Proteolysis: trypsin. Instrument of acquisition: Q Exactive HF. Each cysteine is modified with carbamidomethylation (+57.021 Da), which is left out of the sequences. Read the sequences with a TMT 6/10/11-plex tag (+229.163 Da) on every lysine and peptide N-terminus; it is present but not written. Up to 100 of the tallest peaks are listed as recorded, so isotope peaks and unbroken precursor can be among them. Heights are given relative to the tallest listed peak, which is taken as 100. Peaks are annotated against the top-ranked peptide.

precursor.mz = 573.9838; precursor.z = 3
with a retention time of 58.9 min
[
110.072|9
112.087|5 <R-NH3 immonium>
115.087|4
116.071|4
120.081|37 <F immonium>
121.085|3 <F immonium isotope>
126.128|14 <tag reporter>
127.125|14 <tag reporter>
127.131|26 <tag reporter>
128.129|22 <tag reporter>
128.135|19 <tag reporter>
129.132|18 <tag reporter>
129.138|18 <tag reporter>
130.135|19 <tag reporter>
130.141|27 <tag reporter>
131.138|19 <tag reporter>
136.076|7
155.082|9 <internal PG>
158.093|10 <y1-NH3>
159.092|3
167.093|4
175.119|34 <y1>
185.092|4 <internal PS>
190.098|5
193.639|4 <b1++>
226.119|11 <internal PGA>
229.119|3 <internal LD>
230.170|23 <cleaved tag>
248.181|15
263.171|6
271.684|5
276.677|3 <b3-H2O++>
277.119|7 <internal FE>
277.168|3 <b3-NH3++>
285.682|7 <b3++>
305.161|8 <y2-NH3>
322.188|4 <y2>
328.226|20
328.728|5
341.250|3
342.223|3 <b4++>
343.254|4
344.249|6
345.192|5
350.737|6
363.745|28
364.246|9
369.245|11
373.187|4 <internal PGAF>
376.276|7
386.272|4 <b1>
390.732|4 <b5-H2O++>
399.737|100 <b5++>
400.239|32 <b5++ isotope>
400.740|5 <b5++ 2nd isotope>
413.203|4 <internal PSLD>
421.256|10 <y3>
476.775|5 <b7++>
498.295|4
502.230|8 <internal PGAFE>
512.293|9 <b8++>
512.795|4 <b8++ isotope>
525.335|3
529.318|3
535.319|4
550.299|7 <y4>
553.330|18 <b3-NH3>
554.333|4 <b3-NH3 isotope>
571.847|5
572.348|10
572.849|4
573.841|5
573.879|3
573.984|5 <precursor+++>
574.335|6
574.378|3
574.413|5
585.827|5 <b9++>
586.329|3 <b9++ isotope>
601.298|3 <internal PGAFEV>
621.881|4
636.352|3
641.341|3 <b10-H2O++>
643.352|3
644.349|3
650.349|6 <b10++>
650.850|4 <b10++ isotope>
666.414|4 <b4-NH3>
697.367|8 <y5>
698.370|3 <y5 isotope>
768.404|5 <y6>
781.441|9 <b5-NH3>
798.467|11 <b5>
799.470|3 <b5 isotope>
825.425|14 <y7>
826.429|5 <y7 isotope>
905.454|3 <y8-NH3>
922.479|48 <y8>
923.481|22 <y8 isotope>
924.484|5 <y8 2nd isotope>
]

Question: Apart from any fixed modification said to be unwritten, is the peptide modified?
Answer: No modifications to list.

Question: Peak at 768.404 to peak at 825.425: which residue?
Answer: Gap 57.021: glycine (G), residue mass 57.021.

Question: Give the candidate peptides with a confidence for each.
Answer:
1. RPSLDPGAFEVFR (confidence 99%)

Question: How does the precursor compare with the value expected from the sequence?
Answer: Using the theoretical m/z of 573.9842, one obtains an error of -0.7 ppm.

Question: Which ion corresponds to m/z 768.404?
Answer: The m/z 768.404 peak is y6, meaning the last 6 residues (AFEVFR), charge 1+.

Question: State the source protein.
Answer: AB hydrolase-1 domain-containing protein (Synpcc7942_2532, Q31K57), residues 200 to 212 (other genes whose proteins hold it: 1).